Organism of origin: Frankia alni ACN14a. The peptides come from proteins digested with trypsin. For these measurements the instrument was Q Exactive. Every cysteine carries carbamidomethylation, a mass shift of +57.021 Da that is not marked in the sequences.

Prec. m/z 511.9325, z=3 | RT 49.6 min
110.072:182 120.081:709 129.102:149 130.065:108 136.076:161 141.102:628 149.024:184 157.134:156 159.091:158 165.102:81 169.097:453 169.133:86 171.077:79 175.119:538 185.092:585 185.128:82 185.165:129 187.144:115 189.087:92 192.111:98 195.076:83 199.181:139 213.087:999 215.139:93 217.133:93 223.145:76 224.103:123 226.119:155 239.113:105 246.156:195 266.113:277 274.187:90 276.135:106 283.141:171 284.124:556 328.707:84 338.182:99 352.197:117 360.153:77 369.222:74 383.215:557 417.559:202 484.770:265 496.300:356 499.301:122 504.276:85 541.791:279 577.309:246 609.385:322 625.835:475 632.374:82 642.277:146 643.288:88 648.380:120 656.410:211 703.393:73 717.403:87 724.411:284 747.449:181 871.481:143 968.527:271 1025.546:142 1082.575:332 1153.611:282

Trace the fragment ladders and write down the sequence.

The precursor, m/z 511.9325 with charge state 3+, has neutral mass 1532.776 Da.

y series, read from the C-terminus, beginning at water plus a proton (19.018):
y1 175.119: +156.101 = R
y2 246.156: +71.037 = A
y3 383.215: +137.059 = H
y4 496.300: +113.085 = L/I
y5 609.385: +113.085 = L/I
y6 724.411: +115.026 = D
y7 871.481: +147.070 = F
y8 968.527: +97.046 = P
y9 1025.546: +57.019 = G
y10 1082.575: +57.029 = G
y11 1153.611: +71.036 = A
Last y -> MH+ (whole peptide): 380.17 = an unresolved gap

The b-ion series, read from the N-terminus, with a start of 1.007 (one proton):
b2 213.087: +212.080 = a gap, perhaps D + P
b3 284.124: +71.037 = A

Given the precursor mass, the b ion at 284.124 and the y ion at 1153.611 break bonds that are 97.06 apart: P

The steps fix [gap 212.080]APAGGPFDLLHAR, where a mass stands for residues that they leave open. Leu and Ile weigh the same, so both are written L.

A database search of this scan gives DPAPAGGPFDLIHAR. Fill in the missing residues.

212.080 Da is DP, whose residues add up to 212.080.
Calculated mass 1532.774 Da; observed 1532.776 Da.

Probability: 0.99
Explained peaks:
110.072	imm(H)
120.081	imm(F)
141.102	int(PA-CO)
169.097	int(PA)
175.119	y1
185.092	a2
192.111	y3 2+
195.076	b2-H2O
213.087	b2
226.119	int(PAG)
246.156	y2
266.113	b3-H2O
283.141	int(PAGG)
284.124	b3
360.153	int(PFD)
383.215	y3
417.559	y12 3+
484.770	y8 2+
496.300	y4
504.276	y9-H2O 2+
541.791	y10 2+
577.309	y11 2+
609.385	y5
625.835	y12 2+
724.411	y6
871.481	y7
968.527	y8
1025.546	y9
1082.575	y10
1153.611	y11